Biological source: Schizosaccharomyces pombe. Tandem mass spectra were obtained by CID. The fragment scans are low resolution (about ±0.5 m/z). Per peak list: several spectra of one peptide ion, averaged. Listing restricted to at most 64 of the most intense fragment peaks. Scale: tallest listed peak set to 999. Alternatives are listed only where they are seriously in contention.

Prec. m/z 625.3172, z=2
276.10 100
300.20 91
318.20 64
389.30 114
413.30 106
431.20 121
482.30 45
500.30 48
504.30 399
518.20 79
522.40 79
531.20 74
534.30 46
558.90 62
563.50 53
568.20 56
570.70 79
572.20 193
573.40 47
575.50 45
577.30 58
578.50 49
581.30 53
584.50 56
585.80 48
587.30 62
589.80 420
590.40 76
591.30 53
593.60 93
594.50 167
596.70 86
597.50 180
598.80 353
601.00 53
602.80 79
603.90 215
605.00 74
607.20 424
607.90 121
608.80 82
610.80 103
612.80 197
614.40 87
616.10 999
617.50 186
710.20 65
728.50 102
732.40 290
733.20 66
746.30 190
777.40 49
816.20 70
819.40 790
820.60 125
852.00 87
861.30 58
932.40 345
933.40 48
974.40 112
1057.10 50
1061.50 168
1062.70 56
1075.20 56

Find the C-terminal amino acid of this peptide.
R = arginine.

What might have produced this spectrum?
STELSDIDLTR
Estimated probability: 99%
Next best: n/a

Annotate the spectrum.
276.10 y2, 300.20 b3-H2O or y5-H2O 2+, 318.20 b3, 389.30 y3, 413.30 b4-H2O, 431.20 b4, 500.30 b5-H2O, 504.30 y4, 518.20 b5, 616.10 precursor-H2O 2+, 732.40 y6, 746.30 b7, 819.40 y7, 820.60 y7 isotope, 861.30 b8, 932.40 y8, 933.40 y8 isotope, 974.40 b9, 1061.50 y9, 1062.70 y9 isotope

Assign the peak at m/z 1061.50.
The ion y9 gives the peak at m/z 1061.50; it corresponds to the last 9 residues (ELSDIDLTR), charge 1+.

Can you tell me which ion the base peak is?
The identity of the m/z 616.10 peak is precursor-H2O 2+: the whole peptide after loss of water.